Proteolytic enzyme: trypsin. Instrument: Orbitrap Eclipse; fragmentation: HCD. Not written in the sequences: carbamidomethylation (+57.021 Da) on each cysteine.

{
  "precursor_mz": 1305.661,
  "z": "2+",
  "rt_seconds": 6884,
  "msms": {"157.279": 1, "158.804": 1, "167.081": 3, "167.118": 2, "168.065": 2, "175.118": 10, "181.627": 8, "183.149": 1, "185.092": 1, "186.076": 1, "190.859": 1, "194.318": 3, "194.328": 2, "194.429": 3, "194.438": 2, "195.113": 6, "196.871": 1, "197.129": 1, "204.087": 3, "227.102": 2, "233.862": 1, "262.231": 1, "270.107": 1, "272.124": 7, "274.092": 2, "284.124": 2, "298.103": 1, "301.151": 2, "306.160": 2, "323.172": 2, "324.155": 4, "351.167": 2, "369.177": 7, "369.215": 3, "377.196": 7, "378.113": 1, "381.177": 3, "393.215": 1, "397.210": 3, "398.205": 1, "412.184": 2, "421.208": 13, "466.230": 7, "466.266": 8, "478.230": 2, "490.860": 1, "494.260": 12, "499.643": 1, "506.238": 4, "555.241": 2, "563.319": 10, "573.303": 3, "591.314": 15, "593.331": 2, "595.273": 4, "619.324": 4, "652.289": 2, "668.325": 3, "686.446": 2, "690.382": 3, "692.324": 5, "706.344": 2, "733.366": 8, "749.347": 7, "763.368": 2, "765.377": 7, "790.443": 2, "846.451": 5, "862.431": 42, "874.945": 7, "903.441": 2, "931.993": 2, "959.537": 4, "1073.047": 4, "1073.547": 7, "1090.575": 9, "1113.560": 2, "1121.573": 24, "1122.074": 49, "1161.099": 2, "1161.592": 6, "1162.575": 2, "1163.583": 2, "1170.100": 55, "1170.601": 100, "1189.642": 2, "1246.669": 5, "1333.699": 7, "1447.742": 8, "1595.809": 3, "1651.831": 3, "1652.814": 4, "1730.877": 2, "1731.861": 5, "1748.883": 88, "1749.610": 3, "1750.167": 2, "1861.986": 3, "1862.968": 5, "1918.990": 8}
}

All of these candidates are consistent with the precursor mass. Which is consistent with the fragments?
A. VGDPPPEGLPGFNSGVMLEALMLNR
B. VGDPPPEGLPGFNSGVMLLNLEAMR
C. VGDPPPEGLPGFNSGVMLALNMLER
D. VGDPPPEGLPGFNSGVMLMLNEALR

Choice B (VGDPPPEGLPGFNSGVMLLNLEAMR). Matches among the b and y ions: 23 for A, 27 for B, 23 for C and 23 for D.

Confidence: 99%
Annotation: 167.118 is PP-28 internal, 175.118 is y1, 195.113 is PP internal, 227.102 is PE internal, 270.107 is GDP internal, 272.124 is b3, 284.124 is PEG internal, 306.160 is y2, 324.155 is PPE internal, 351.167 is b4-18, 369.177 is b4, 377.196 is y3, 381.177 is PPEG internal, 397.210 is PEGL internal, 421.208 is PPPE internal, 466.230 is b5, 478.230 is PPPEG internal, 494.260 is PPEGL internal, 506.238 is y4, 591.314 is PPPEGL internal, 619.324 is y5, 692.324 is b7, 733.366 is y6, 749.347 is b8, 846.451 is y7, 862.431 is b9, 874.945 is y16^2+, 959.537 is y8, 1073.047 is y20^2+, 1073.547 is y9-17, 1090.575 is y9, 1121.573 is y21^2+, 1122.074 is y21^2+ isotope, 1161.099 is y22-18^2+, 1161.592 is y22-17^2+, 1163.583 is b12, 1170.100 is y22^2+, 1170.601 is y22^2+ isotope, 1189.642 is y10, 1246.669 is y11, 1333.699 is y12, 1447.742 is y13, 1651.831 is y15, 1730.877 is y16-18, 1731.861 is y16-17, 1748.883 is y16, 1918.990 is y18